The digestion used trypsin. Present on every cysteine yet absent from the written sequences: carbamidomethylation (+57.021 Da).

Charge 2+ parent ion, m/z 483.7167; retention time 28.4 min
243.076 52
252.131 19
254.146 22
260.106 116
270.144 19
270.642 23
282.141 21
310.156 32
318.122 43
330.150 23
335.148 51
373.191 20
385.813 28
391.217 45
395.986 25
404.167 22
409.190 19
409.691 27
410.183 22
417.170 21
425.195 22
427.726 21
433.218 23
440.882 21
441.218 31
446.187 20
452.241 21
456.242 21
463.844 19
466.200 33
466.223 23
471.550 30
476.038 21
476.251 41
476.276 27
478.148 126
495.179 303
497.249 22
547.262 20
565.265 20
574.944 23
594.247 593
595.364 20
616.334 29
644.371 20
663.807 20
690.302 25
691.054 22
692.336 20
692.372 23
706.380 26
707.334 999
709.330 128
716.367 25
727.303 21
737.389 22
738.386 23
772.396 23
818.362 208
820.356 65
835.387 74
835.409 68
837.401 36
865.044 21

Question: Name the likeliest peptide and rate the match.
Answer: MQLVCCR - near certain, 99%

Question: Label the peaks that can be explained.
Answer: y2 = 335.148; y3 = 495.179; y4 = 594.247; y5 = 707.334; y6 = 835.387; b2 = 260.106; b3 = 373.191; y2-NH3 = 318.122; y3-NH3 = 478.148; y5-NH3 = 690.302; y6-NH3 = 818.362; b2-NH3 = 243.076